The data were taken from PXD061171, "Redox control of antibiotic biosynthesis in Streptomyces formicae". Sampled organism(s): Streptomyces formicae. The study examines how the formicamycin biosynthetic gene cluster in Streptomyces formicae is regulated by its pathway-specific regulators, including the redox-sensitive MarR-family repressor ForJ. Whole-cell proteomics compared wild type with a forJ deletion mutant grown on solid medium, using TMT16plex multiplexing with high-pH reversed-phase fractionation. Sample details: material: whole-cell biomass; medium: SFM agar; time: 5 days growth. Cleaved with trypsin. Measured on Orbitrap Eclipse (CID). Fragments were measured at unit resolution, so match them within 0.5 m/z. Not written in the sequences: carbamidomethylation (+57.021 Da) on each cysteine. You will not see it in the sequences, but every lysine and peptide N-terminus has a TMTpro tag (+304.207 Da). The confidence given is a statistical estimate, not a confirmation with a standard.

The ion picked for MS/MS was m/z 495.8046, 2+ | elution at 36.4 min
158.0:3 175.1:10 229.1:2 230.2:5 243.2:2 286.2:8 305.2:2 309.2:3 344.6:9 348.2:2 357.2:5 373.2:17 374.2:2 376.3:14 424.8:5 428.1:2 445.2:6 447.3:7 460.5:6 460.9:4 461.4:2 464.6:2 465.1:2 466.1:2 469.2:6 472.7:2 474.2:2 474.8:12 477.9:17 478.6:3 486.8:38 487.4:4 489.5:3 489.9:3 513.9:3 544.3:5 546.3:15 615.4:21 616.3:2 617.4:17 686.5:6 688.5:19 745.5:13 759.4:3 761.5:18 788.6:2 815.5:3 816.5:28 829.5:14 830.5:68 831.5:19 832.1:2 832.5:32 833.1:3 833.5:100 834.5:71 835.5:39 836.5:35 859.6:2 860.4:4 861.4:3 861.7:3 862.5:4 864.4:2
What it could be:
#1 AAVAAGAR: very high
Modifications: only the fixed ones
Elemental formula: C36[13C]7H76N12[15N]2O12
Theoretical neutral mass: 989.5943 Da
Intensity explained: 28%
Bond coverage: 7 of 7
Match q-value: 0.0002
Source protein: Probable cell division protein WhiA (whiA, A0A291Q574)
Position in protein: 238-245
Neutral mass: 989.595 Da
Fragment matches:
158.0 3 y1-NH3+
175.1 10 y1+
229.1 2 y2-NH3+
230.2 5 ?
243.2 2 ?
286.2 8 y3-NH3+
305.2 2 ?
309.2 3 ?
344.6 9 ?
348.2 2 a1+
357.2 5 y4-NH3+
373.2 17 ?
374.2 2 ?
376.3 14 b1+
424.8 5 ?
428.1 2 ?
445.2 6 y5+
447.3 7 b2+
460.5 6 ?
460.9 4 ?
461.4 2 ?
464.6 2 ?
465.1 2 ?
466.1 2 ?
469.2 6 ?
472.7 2 ?
474.2 2 ?
474.8 12 ?
477.9 17 ?
478.6 3 ?
486.8 38 p-H2O++
487.4 4 ?
489.5 3 ?
489.9 3 ?
513.9 3 ?
544.3 5 y6+
546.3 15 b3+
615.4 21 y7+
616.3 2 y7+ isotope
617.4 17 b4+
686.5 6 ?
688.5 19 b5+
745.5 13 b6+
759.4 3 ?
761.5 18 ?
788.6 2 ?
815.5 3 ?
816.5 28 b7+
829.5 14 ?
830.5 68 ?
831.5 19 ?
832.1 2 ?
832.5 32 ?
833.1 3 ?
833.5 100 ?
834.5 71 ?
835.5 39 ?
836.5 35 ?
859.6 2 ?
860.4 4 ?
861.4 3 ?
861.7 3 ?
862.5 4 ?
864.4 2 ?